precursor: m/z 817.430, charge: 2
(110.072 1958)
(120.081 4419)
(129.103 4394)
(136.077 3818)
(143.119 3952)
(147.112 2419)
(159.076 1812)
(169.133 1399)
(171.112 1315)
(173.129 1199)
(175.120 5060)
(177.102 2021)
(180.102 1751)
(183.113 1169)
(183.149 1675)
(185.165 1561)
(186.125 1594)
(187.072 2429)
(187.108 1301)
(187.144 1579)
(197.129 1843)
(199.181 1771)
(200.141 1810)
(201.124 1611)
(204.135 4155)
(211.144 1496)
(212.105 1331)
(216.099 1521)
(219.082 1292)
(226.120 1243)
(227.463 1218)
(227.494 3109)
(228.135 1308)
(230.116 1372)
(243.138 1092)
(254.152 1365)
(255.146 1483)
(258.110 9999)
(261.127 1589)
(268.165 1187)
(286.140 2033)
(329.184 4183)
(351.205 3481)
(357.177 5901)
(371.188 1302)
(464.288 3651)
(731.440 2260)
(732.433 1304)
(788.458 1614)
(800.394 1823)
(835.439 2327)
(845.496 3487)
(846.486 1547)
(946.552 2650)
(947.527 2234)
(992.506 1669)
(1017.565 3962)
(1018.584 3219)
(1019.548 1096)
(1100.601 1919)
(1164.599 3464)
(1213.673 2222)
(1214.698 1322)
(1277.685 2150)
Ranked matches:
1. ADAVIM[Oxidation]ATGGPGIIFGK: secure
Monoisotopic mass: 1632.8545 Da | Matched intensity: 57% | Bond coverage: 13 of 16 | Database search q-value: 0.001 | Measured neutral mass: 1632.845 Da | Residues the ladder does not order: A1-D2, P11-I13
Peak labels: 120.081 [imm F], 129.103 [y1-H2O+], 143.119 [AV-CO internal], 147.112 [y1+], 159.076 [a2+], 171.112 [AV internal], 186.125 [y2-H2O+], 187.072 [b2+], 187.108 [y2-NH3+], 204.135 [y2+], 212.105 [GGP internal], 216.099 [TGG internal], 219.082 [M[Oxidation]A internal], 230.116 [a3+], 258.110 [b3+], 261.127 [IM[Oxidation] internal], 268.165 [PGI internal], 286.140 [DAV internal], 329.184 [a4+], 351.205 [y3+], 357.177 [b4+], 464.288 [y4+], 731.440 [y7+], 788.458 [y8+], 845.496 [y9+], 946.552 [y10+], 1017.565 [y11+], 1164.599 [y12+], 1277.685 [y13+]

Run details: Proteolytic enzyme: trypsin. The measurements used Q Exactive HF as the mass spectrometer and HCD for fragmentation.